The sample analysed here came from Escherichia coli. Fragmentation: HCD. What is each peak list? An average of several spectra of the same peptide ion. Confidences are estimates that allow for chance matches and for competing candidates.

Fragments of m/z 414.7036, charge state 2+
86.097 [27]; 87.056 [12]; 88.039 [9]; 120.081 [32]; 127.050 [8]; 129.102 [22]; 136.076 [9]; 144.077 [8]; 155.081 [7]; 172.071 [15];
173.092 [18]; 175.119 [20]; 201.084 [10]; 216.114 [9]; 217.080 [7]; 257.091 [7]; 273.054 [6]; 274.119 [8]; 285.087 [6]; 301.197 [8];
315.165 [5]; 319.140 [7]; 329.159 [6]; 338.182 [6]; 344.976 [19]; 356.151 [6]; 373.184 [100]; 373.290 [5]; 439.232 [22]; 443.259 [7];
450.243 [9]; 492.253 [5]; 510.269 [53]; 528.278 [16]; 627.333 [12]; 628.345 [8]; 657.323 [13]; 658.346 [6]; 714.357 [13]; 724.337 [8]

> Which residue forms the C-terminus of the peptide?
It is arginine (R).

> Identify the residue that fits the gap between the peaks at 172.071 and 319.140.
Observed 147.069, residue mass 147.068, matched to phenylalanine (F).

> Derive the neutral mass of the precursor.
Using (m/z − 1.00728) × 2, the mass is 827.393 Da.

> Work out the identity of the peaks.
175.119 [y1]; 338.182 [y2]; 439.232 [y3]; 510.269 [y4]; 714.357 [y6]; 172.071 [b2]; 319.140 [b3]; 492.253 [y4-H2O]; 87.056 [a1]; 144.077 [a2]; 120.081 [immonium F]; 136.076 [immonium Y]

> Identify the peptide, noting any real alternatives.
NGFATYR (confidence 99%)

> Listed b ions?
b2 and b3.